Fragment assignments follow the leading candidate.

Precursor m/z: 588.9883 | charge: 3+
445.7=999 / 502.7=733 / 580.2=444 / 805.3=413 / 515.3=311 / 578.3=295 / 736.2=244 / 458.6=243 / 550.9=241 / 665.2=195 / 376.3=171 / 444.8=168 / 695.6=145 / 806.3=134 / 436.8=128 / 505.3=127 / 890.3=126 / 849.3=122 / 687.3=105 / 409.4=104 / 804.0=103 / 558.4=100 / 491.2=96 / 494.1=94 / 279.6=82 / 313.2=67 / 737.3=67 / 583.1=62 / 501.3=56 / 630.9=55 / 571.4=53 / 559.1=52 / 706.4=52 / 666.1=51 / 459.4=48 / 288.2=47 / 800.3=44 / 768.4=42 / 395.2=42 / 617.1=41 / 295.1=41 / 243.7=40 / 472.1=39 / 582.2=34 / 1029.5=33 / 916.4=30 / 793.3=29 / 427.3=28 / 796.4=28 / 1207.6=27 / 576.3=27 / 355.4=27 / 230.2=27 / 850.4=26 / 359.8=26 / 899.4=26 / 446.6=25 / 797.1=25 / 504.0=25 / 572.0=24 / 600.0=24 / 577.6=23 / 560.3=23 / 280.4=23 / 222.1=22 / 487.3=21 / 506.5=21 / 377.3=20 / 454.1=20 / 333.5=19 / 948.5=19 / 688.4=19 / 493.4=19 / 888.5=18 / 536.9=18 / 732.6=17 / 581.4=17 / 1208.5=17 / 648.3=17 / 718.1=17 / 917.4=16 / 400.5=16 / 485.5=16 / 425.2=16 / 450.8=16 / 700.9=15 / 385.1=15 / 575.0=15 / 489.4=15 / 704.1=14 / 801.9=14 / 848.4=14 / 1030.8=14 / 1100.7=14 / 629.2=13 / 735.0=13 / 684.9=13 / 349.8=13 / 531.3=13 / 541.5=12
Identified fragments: [(376.3, "y1"), (505.3, "y2"), (665.2, "y3"), (736.2, "y4"), (849.3, "y5"), (1207.6, "y8"), (558.4, "b3"), (279.6, "b3(2+)"), (409.4, "b5(2+)"), (916.4, "b6"), (458.6, "b6(2+)"), (515.3, "b7(2+)"), (550.9, "b8(2+)"), (630.9, "b9(2+)"), (695.6, "b10(2+)"), (487.3, "y2-H2O"), (377.3, "y1 M+1"), (666.1, "y3 M+1"), (737.3, "y4 M+1"), (850.4, "y5 M+1"), (917.4, "b6 M+1"), (1208.5, "y8 M+1")]
Sequences that fit:
1. (tmt)-GRDC(cam)VVIAC(cam)EK(tmt) (near certain, 99%)
Mods: a TMT 6/10/11-plex tag on the N-terminus, carbamidomethylation on C4, carbamidomethylation on C9 and a TMT 6/10/11-plex tag on K11
Matched intensity: 30%
Bonds covered: 7 of 10
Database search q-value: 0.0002
Protein match: Proteasome subunit alpha type-6-B (PAPYR_4888, A0ABQ8UIP3)
Residues whose order the peaks leave open: G1-D3, C4-V5

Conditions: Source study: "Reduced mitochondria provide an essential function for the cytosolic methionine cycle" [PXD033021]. The material is from Paratrimastix pyriformis. Recorded for this sample: material: cells; tmt channels: differential centrifugation subcellular fractions (LOPIT). Digestion was done with trypsin. Acquisition details: instrument Orbitrap Fusion, fragmentation CID. Fragments were measured at unit resolution, so match them within 0.5 m/z.